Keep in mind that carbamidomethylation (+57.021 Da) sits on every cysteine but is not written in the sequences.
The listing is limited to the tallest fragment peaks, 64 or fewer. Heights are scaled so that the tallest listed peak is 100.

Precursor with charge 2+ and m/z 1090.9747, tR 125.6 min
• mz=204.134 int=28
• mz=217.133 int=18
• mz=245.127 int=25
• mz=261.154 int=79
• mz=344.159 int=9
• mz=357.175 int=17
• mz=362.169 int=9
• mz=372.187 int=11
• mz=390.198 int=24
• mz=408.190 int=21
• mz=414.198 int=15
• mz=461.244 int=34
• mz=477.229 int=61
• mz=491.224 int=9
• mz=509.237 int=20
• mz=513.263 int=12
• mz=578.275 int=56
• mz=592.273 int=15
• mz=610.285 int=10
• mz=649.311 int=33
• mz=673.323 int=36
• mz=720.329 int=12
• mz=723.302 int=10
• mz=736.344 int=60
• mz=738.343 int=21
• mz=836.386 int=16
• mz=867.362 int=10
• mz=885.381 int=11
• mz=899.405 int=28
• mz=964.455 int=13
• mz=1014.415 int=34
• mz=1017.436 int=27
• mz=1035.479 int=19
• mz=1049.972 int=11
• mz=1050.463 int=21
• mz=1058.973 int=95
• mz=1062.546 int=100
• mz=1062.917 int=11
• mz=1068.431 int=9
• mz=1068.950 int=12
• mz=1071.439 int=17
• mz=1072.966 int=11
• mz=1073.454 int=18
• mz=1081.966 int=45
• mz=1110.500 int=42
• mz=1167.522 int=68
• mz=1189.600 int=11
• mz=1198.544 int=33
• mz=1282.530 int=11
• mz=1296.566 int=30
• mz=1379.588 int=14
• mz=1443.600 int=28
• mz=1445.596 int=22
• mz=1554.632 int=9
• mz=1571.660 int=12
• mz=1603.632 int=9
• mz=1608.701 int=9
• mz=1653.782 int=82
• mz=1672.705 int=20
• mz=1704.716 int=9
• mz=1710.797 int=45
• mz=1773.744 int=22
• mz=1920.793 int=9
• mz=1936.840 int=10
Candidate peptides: unknown

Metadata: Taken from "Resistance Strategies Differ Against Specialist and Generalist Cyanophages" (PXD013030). Conditions of this sample: organism: Synechococcus; treatment: cyanophage infection. Proteolysis was carried out with trypsin. How were the spectra acquired? On Q Exactive, using HCD.